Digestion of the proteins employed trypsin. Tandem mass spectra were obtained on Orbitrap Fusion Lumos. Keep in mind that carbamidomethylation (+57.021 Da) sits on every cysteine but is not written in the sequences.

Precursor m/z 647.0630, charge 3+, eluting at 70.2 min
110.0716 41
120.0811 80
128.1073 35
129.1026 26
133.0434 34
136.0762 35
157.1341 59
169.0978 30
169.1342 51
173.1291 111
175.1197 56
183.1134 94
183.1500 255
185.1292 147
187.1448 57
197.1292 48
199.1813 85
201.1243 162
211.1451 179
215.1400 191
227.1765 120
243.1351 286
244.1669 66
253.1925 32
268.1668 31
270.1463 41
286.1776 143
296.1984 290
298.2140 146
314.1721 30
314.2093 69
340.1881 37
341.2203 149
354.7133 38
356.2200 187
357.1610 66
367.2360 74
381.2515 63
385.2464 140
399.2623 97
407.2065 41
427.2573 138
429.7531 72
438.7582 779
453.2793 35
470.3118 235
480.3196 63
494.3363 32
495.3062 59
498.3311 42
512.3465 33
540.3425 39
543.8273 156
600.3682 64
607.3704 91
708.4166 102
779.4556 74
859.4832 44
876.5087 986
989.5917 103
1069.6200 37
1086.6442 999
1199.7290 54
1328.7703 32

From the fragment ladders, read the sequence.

Precursor at m/z 647.0630 and 3+, hence neutral mass 1938.167 Da.

y ladder from the C-terminus, baseline water + proton = 19.018:
y1 175.1197: +156.1019 = R
y? 470.3118: +295.1921 = a stretch that the mass alone does not identify
y? 607.3704: +137.0586 = H
y? 708.4166: +101.0462 = T
y? 779.4556: +71.0390 = A
y? 876.5087: +97.0531 = P
y? 989.5917: +113.0830 = L/I
y? 1086.6442: +97.0525 = P
y? 1199.7290: +113.0848 = L/I
y? 1328.7703: +129.0413 = E
From the last y ion to the intact peptide (MH+): 610.40 = a stretch that the mass alone does not identify

b fragments, read from the N-terminus, starting with one proton (1.007):
b2 201.1243: +200.1170 = a gap that may be L/I + S, or T + V (this step gives no order)
b3 314.2093: +113.0850 = L/I
b4 385.2464: +71.0371 = A
b5 498.3311: +113.0847 = L/I

Given the precursor mass, the b ion at 498.3311 and the y ion at 1328.7703 break bonds that are 113.08 apart: L/I

From these steps alone: (200.1170 Da)LALLELPLPATH(295.1921 Da)R. L = Leu or Ile.

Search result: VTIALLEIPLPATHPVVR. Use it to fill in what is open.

The gap of 200.1170 is VT, calculated 200.116.
The gap of 295.1921 is PVV, calculated 295.190.
Its calculated mass is 1938.167 Da, and the precursor gives 1938.167.

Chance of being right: 99%
Labelled peaks:
mz,ion
110.07,imm(H)
157.13,internal-IA-28
169.10,internal-PA
169.13,internal-PV-28
173.13,a2
175.12,y1
183.11,b2-18
183.15,internal-IP-28
185.13,internal-IA
187.14,internal-TI-28
197.13,internal-PV
199.18,internal-LL-28
201.12,b2
211.15,internal-IP
215.14,internal-TI
227.18,internal-LL
243.14,internal-LE
268.17,internal-TIA-18
270.15,internal-PAT
286.18,internal-TIA
296.20,b3-18
298.21,internal-IAL
314.21,b3
340.19,internal-EIP
354.71,y6^2
356.22,internal-LLE
367.24,b4-18
385.25,b4
399.26,internal-TIAL
407.21,internal-PATH
427.26,internal-ALLE
429.75,y8-18^2
438.76,y8^2
453.28,y4-17
470.31,y4
480.32,b5-18
498.33,b5
543.83,y10^2
600.37,y11^2
607.37,y5
708.42,y6
779.46,y7
859.48,y8-17
876.51,y8
989.59,y9
1069.62,y10-17
1086.64,y10
1199.73,y11
1328.77,y12